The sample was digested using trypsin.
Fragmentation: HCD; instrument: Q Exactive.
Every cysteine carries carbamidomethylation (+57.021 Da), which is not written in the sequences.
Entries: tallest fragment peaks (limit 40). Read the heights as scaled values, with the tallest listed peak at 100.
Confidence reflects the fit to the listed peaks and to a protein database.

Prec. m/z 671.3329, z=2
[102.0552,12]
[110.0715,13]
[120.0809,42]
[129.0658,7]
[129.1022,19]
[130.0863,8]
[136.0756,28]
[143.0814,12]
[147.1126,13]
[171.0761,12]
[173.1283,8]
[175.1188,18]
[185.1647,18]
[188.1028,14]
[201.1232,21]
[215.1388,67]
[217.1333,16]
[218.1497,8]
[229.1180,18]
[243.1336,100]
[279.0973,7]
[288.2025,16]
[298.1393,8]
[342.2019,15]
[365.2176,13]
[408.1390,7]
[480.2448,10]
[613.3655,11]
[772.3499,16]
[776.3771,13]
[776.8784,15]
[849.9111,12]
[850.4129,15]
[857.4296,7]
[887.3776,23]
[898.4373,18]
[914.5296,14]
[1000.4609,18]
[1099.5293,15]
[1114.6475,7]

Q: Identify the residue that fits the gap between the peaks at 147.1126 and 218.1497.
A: The match is alanine (A): gap 71.0371, residue mass 71.0371.

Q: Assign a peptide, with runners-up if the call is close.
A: IEVIDYEDFAK
Assignment confidence: confident, 99%

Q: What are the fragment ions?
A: 102.0552 immonium E; 120.0809 immonium F; 129.1022 y1-H2O; 130.0863 y1-NH3; 136.0756 immonium Y; 147.1126 y1; 201.1232 y2-NH3; 215.1388 a2; 218.1497 y2; 229.1180 internal EV; 243.1336 b2; 279.0973 internal DY; 342.2019 b3; 365.2176 y3; 408.1390 internal DYE; 480.2448 y4; 772.3499 y6; 887.3776 y7; 1000.4609 y8; 1099.5293 y9

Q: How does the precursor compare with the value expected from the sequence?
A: The calculated m/z equals 671.3323; accordingly, the error equals +0.9 ppm.

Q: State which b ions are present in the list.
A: b2 and b3.

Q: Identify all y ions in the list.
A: y1, y2, y3, y4, y6, y7, y8 and y9.